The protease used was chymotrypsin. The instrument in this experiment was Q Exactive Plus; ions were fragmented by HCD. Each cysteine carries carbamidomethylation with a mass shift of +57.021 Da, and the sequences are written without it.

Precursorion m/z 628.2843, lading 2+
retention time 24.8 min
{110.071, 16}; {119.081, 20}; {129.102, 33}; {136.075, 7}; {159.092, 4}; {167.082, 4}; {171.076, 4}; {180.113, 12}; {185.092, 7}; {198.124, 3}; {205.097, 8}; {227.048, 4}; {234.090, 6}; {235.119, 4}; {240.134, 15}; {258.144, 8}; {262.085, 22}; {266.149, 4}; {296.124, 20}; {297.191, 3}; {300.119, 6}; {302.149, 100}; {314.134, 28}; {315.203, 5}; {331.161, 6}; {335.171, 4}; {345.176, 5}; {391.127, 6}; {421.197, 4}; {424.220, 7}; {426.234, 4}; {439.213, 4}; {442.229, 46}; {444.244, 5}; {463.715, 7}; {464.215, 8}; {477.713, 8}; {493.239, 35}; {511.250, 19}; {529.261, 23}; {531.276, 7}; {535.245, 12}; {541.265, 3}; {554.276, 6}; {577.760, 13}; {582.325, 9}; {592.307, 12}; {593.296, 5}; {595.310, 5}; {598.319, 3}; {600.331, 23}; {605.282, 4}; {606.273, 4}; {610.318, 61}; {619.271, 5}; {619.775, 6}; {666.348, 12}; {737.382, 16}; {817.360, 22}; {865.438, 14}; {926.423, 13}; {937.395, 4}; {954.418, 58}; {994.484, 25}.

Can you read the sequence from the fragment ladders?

A neutral mass of 1254.554 Da follows from the precursor at m/z 628.2843 with charge 2+.

y ladder (C-terminus first), start = water + proton (19.018):
y1 205.097: +186.079 = W
y2 302.149: +97.052 = P
y4 595.310: +293.161 = tentatively H + R, order unknown
y5 666.348: +71.038 = A
y6 737.382: +71.034 = A
y7 865.438: +128.056 = Q
y8 994.484: +129.046 = E
Step from the final y ion to the whole peptide (MH+): 261.08 = tentatively C(+57.02) + T, or M(+15.99) + N, order unknown

The b ladder begins at 1.007 (a proton) and is read from the N-terminus:
b2 262.085: +261.078 = tentatively C(+57.02) + T, or M(+15.99) + N, order unknown
b3 391.127: +129.042 = E
b 817.360: +426.233 = a gap, left open
b 954.418: +137.058 = H
Going from the last b ion to the whole peptide (MH+ minus water): 283.13 = tentatively P + W, order unknown

Given the precursor mass, the b ion at 817.360 and the y ion at 595.310 break bonds that are 156.10 apart: R

Partial sequence: [261.078]EQAARHPW.

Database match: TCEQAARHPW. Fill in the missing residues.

The gap of 261.078 is TC(cam), calculated 261.078.
The whole peptide comes to 1254.556 Da, against 1254.554 measured.

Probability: 99%
Fragment assignments: y(1) at 205.097, y(2) at 302.149, y(4) at 595.310, y(5) at 666.348, y(6) at 737.382, y(7) at 865.438, y(8) at 994.484, y(9)++ at 577.760, b(2) at 262.085, b(3) at 391.127, b(7) at 817.360, b(8) at 954.418, b(8)++ at 477.713, y(3)-H2O at 421.197, b(8)-NH3 at 937.395, a(2) at 234.090, a(8) at 926.423, p-NH3++ at 619.775, internal HP at 235.119, imm(H) at 110.071, imm(W) at 159.092